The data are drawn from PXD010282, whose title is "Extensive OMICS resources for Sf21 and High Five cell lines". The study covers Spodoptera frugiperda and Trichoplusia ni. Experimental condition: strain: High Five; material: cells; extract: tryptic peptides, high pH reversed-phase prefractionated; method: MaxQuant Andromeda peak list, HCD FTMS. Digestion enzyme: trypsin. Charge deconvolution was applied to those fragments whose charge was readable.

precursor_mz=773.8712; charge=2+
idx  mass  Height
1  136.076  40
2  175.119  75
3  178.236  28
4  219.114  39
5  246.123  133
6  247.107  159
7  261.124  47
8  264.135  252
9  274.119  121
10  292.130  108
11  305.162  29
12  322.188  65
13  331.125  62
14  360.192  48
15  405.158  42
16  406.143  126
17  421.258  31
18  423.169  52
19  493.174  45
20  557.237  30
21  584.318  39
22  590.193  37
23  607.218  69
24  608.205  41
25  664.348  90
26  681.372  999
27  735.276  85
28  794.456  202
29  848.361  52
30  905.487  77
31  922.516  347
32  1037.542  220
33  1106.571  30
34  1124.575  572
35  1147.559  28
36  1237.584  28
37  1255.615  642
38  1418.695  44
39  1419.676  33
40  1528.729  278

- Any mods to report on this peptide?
  No modifications to list.

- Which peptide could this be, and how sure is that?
  #1 QYMSDQIPYVFR, 0.99

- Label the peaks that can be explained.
  175.12 [y1] | 322.19 [y2] | 421.26 [y3] | 584.32 [y4] | 681.37 [y5] | 794.46 [y6] | 922.52 [y7] | 1037.54 [y8] | 1124.58 [y9] | 1255.62 [y10] | 292.13 [b2] | 423.17 [b3] | 305.16 [y2-NH3] | 664.35 [y5-NH3] | 905.49 [y7-NH3] | 1106.57 [y9-H2O] | 274.12 [b2-H2O] | 405.16 [b3-H2O] | 406.14 [b3-NH3] | 493.17 [b4-NH3] | 607.22 [b5-H2O] | 608.21 [b5-NH3] | 735.28 [b6-H2O] | 848.36 [b7-H2O] | 264.14 [a2] | 261.12 [int. PY] | 331.13 [int. SDQ] | 360.19 [int. PYV] | 136.08 [Imm-Y]

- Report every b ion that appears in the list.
  b2 and b3.

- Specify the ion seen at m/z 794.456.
  The signal at m/z 794.456 is annotated y6: the last 6 residues (IPYVFR), charge 1+.

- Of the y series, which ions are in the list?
  y1, y2, y3, y4, y5, y6, y7, y8, y9 and y10.

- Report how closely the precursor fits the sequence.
  Error in ppm: -0.5 (calculated m/z 773.8716).